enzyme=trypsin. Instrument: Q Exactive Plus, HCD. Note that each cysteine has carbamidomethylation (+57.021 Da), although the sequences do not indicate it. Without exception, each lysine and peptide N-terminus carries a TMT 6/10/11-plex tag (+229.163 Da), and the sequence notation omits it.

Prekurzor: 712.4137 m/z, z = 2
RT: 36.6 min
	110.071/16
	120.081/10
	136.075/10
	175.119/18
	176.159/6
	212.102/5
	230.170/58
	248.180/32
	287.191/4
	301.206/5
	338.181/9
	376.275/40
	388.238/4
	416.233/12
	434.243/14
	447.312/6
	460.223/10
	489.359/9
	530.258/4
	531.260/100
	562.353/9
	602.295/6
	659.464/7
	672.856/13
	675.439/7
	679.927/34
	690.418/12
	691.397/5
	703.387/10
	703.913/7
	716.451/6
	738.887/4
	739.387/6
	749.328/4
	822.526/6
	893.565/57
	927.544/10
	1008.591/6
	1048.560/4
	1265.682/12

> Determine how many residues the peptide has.
A total of 9 residues.

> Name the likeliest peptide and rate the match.
GEN[+0.9840]AYGLLK (0.99)

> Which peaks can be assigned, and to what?
imm. Y	136.075
cleaved tag	230.170
b1	287.191
y1	376.275
a2	388.238
b2	416.233
y2	489.359
b3	531.260
b4	602.295
y4	659.464
y5	822.526
y6	893.565
y7	1008.591

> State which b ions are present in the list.
b1, b2, b3 and b4.